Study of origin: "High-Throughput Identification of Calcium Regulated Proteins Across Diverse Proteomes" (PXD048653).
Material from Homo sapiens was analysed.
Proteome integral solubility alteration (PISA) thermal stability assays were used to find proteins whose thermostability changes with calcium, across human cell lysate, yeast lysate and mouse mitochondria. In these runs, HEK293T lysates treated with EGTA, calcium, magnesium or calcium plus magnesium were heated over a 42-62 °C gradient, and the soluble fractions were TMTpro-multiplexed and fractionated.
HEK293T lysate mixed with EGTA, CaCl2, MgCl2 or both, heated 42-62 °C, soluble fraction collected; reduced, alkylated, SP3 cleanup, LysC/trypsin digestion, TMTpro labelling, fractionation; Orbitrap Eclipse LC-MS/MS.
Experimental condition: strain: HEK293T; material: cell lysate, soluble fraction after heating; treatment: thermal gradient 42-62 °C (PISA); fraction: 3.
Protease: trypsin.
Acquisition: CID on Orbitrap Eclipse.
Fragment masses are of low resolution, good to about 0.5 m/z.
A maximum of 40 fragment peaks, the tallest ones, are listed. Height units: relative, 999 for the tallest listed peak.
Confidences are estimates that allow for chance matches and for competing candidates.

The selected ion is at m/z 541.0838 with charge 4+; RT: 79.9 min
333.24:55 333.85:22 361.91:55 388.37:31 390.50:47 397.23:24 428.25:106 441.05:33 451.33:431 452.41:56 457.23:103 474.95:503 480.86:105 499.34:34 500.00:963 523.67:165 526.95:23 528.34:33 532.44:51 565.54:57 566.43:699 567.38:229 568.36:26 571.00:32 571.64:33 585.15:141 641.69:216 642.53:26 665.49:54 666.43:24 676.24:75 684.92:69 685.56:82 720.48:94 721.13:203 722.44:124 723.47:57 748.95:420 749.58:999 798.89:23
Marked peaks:
451.33 → y1+ +K[+304.2071]
566.43 → y2+ +D
665.49 → y3+ +V
722.44 → y4+ +G
585.15 → b5++
641.69 → b6++ +L
720.48 → b8++ +SA
748.95 → b9++ +G
452.41 → y1+ M+1
567.38 → y2+ M+1
666.43 → y3+ M+1
723.47 → y4+ M+1
Potential peptides:
1) [+304.2071]-K[+304.2071]GNFILSAGVDK[+304.2071] (prob. 99%)
Modified residues: a TMTpro tag on the N-terminus, a TMTpro tag on K1 and a TMTpro tag on K12
Elemental formula: C80[13C]21H168N18[15N]6O26
Mass error: -1.3 ppm
Intensity explained: 39%
From protein: F-box-like/WD repeat-containing protein TBL1XR1 (TBL1XR1, Q9BZK7)
Location: 277-288
Protein's organism: Homo sapiens
Observed mass: 2160.306 Da